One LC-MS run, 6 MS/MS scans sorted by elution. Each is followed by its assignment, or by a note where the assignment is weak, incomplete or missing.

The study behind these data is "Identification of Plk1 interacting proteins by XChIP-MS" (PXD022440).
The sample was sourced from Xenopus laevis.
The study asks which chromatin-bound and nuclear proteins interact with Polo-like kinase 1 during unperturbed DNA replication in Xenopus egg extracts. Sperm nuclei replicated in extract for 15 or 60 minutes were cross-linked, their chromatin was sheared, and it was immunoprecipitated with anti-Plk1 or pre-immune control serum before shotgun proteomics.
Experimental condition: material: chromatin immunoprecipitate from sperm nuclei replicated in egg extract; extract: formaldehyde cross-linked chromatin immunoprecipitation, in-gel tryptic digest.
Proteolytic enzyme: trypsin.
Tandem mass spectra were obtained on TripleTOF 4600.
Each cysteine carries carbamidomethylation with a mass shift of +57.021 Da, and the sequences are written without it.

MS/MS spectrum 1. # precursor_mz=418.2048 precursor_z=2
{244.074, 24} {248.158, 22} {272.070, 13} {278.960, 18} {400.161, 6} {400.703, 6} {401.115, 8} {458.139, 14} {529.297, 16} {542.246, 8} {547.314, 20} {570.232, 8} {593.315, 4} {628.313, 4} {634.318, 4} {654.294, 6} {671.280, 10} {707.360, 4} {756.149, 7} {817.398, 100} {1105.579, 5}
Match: QCEGLTK, 0.65
Fragment matches:
248.158  y2
272.070  b2-NH3
401.115  b3-NH3
458.139  b4-NH3
529.297  y5-H2O
547.314  y5
570.232  b5-H2O
671.280  b6-H2O

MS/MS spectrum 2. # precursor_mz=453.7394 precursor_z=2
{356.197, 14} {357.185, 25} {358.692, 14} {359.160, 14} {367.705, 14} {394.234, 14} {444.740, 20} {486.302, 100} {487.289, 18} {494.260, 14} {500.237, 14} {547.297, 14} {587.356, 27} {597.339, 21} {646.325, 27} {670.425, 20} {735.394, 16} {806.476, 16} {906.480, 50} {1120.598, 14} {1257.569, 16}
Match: no reliable match

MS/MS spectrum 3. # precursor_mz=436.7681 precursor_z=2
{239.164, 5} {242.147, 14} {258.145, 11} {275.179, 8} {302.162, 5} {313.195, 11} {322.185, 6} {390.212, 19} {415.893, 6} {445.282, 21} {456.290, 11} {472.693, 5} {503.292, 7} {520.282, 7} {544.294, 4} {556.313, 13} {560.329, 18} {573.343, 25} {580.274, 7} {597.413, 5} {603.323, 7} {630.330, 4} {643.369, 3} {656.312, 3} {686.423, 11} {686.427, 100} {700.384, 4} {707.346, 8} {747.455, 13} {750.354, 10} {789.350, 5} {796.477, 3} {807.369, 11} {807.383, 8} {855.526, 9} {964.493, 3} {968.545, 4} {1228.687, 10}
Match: unidentified
A peptide near this m/z would explain some peaks: KVDLM(+15.99)M(+15.99)GINTR [z=3] - y3 390.212, y4 503.292, y6 707.346, b6 750.354, b7 807.369

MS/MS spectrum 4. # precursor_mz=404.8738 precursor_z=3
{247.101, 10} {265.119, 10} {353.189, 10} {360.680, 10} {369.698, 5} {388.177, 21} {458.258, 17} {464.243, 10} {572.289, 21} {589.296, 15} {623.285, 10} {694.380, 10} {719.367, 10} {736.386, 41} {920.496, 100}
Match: unassigned

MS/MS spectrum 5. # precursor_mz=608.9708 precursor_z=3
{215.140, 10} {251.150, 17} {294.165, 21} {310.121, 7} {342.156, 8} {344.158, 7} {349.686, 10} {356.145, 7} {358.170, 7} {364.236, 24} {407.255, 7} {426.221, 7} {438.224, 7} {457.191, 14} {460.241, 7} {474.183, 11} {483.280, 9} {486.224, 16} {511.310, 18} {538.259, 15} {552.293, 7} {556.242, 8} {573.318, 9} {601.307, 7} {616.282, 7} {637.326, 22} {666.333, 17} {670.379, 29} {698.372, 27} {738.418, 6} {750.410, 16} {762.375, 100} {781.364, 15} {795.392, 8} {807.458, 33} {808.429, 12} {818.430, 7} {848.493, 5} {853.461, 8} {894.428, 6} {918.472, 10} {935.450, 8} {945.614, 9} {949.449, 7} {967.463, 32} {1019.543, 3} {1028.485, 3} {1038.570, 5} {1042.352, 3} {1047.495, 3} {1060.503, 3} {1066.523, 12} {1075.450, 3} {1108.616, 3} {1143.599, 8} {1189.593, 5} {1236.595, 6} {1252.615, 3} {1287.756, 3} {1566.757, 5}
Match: none found

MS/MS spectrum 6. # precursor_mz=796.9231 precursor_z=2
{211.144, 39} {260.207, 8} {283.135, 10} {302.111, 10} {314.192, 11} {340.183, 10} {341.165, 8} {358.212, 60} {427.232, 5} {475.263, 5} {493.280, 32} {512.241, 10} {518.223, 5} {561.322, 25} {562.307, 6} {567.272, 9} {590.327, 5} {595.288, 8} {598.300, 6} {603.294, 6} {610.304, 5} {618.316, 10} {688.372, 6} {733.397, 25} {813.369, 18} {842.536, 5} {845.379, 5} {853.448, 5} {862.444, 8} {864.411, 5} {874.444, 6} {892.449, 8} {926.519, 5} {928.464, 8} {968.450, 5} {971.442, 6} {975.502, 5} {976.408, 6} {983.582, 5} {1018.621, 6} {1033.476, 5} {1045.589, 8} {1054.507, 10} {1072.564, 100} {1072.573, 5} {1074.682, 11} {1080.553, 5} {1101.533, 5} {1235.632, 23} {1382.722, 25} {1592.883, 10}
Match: none found